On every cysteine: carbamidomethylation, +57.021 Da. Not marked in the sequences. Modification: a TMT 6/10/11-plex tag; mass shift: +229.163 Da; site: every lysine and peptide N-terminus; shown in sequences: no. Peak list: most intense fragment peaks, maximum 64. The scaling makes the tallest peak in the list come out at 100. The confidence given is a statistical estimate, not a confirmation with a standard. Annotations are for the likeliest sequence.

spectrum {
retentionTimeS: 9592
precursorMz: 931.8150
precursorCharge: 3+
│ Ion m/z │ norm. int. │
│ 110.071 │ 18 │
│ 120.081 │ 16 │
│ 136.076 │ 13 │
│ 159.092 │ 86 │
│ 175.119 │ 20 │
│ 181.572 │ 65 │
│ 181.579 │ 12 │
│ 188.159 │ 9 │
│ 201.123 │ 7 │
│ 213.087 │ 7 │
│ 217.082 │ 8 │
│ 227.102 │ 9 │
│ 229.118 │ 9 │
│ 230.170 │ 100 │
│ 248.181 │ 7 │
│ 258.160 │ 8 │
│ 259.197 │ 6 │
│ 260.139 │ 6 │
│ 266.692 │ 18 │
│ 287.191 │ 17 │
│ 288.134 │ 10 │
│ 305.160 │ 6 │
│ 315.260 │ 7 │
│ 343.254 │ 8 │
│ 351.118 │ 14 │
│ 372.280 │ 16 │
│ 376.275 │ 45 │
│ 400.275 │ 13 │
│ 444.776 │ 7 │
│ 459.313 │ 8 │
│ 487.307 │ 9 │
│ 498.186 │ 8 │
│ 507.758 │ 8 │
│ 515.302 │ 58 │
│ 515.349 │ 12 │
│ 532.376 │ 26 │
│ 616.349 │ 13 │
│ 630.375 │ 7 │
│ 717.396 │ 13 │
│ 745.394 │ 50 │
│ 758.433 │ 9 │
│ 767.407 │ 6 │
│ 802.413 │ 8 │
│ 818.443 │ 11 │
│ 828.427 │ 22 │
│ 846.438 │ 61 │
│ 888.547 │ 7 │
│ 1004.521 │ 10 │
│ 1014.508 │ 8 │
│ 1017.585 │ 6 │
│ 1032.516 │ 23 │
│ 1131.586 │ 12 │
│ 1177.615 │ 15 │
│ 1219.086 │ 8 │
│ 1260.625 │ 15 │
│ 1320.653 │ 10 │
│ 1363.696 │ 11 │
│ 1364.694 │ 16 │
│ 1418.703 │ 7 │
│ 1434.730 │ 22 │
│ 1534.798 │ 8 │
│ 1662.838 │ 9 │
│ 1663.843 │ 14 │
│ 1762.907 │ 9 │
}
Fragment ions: 376.275 (y1), 532.376 (y2), 266.692 (y2 2+), 888.547 (y5), 444.776 (y5 2+), 1017.585 (y6), 1177.615 (y7), 1363.696 (y8), 1434.730 (y9), 767.407 (y10 2+), 1662.838 (y11), 287.191 (b1), 400.275 (b2), 515.302 (b3), 616.349 (b4), 745.394 (b5), 846.438 (b6), 1032.516 (b7), 1131.586 (b8), 1260.625 (b9), 515.349 (y2-NH3), 630.375 (y3-NH3), 758.433 (y4-NH3), 828.427 (b6-H2O), 1014.508 (b7-H2O), 259.197 (a1), 372.280 (a2), 487.307 (a3), 717.396 (a5), 818.443 (a6), 1004.521 (a7), 201.123 (int. LD-CO), 217.082 (int. DT), 229.118 (int. LD), 260.139 (int. TW-CO), 288.134 (int. TW), 159.092 (W immonium), 230.170 (whole tag), 1364.694 (y8 isotope), 1663.843 (y11 isotope)
Possible peptides:
1. GLDTETWVEVAWCELQDRK - 99%
PTMs: only the fixed ones; Molecular formula: C118[13C]8H195N29[15N]2O38S; Mass error: +0.8 ppm; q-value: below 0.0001; Residues the ladder does not order: L15-D17

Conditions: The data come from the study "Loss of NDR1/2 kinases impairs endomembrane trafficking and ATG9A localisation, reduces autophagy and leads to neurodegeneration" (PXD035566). Species of origin: Mus musculus. The sample: strain: C57BL/6J background; material: hippocampus; time: postnatal day 20; extract: total proteome (phospho-enrichment flow-through), high-pH reversed-phase fraction; tmt mix: 5 control and 5 Ndr1/2 double knockout hippocampi; fraction: high-pH fraction 4. The protease used was trypsin. Fragmentation was carried out by HCD, with Orbitrap Eclipse as the instrument.